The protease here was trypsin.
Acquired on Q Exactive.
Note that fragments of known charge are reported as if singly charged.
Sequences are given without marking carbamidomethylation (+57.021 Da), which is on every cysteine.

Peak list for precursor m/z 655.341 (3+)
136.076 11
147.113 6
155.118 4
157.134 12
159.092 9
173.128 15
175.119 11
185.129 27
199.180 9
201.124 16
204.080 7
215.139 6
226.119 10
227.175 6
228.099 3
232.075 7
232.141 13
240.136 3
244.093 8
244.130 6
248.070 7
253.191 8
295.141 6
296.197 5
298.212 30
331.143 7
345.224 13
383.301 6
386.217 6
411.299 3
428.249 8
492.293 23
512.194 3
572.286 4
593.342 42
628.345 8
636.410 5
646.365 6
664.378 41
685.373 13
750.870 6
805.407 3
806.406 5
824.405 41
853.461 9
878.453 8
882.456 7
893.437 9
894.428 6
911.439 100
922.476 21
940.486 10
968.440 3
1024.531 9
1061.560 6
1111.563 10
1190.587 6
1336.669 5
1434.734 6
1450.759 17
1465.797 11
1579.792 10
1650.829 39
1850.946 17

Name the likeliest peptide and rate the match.
IALIGCGPASISCATFLGR
Posterior probability: 99%

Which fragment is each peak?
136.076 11 n/a
147.113 6 n/a
155.118 4 n/a
157.134 12 a(2)
159.092 9 n/a
173.128 15 int(SI-CO)
175.119 11 y(1)
185.129 27 b(2)
199.180 9 int(LI-CO)
201.124 16 int(SI)
204.080 7 int(CA-CO)
215.139 6 n/a
226.119 10 int(GPA)
227.175 6 int(LI)
228.099 3 n/a
232.075 7 int(CA)
232.141 13 y(2)
240.136 3 n/a
244.093 8 n/a
244.130 6 n/a
248.070 7 int(SC)
253.191 8 n/a
295.141 6 n/a
296.197 5 n/a
298.212 30 b(3)
331.143 7 int(IGC)
345.224 13 y(3)
383.301 6 a(4)
386.217 6 n/a
411.299 3 b(4)
428.249 8 n/a
492.293 23 y(4)
512.194 3 n/a
572.286 4 n/a
593.342 42 y(5)
628.345 8 b(6)
636.410 5 n/a
646.365 6 y(6)-H2O
664.378 41 y(6)
685.373 13 b(7)
750.870 6 n/a
805.407 3 n/a
806.406 5 y(7)-H2O
824.405 41 y(7)
853.461 9 b(9)
878.453 8 n/a
882.456 7 n/a
893.437 9 y(8)-H2O
894.428 6 y(8)-NH3
911.439 100 y(8)
922.476 21 b(10)-H2O
940.486 10 b(10)
968.440 3 n/a
1024.531 9 y(9)
1061.560 6 n/a
1111.563 10 y(10)
1190.587 6 n/a
1336.669 5 y(13)
1434.734 6 n/a
1450.759 17 n/a
1465.797 11 n/a
1579.792 10 n/a
1650.829 39 n/a
1850.946 17 y(18)